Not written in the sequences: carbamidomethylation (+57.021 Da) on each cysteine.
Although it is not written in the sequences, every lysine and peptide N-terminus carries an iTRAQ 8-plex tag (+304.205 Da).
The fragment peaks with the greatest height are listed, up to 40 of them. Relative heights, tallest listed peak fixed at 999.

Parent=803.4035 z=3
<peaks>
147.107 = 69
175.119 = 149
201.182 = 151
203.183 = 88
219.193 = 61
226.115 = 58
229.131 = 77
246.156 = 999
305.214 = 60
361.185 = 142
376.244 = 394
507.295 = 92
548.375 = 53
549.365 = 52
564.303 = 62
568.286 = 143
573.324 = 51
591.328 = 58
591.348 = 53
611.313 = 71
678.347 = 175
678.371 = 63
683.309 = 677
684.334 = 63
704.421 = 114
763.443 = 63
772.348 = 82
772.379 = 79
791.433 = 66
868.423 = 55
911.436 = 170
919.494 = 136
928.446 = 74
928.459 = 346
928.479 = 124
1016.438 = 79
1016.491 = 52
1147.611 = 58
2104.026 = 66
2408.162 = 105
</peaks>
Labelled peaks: y1 (175.119) | y2-NH3 (229.131) | y2 (246.156) | intact tag (305.214) | y3 (361.185) | b1 (376.244) | b2 (507.295) | b3 (564.303) | int(PQRAD) (568.286) | b4 (678.347) | int(PQRADD) (683.309) | a5 (763.443) | b5 (791.433) | y8-NH3 (911.436) | b6 (919.494) | y8 (928.459) | b8 (1147.611)
Peptide matches:
  AMGNLQIDFADPQRADDAR (confidence 99%)
Modifications: only the fixed ones
Molecular formula: C94[13C]7H162N31[15N]O34S
Precursor error: +1.2 ppm
Matched intensity: 69%
Cleavages seen: 11 of 18
Organism: Mus musculus
Residues whose order the peaks leave open: I7-D8, F9-D11, P12-D16

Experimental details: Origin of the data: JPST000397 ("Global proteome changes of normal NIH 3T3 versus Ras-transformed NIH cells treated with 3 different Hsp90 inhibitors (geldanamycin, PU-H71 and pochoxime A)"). The sample is from Mus musculus. Sample details: material: cultured fibroblast cells; time: 24 h treatment; medium: DMEM with 10% fetal bovine serum; mixed in run: normal NIH-3T3 and Ras-transformed NIH-3T3 cells treated with vehicle (DMSO), geldanamycin, PU-H71 or pochoxime A. Cleavage enzyme: trypsin. Spectra from TripleTOF 5600.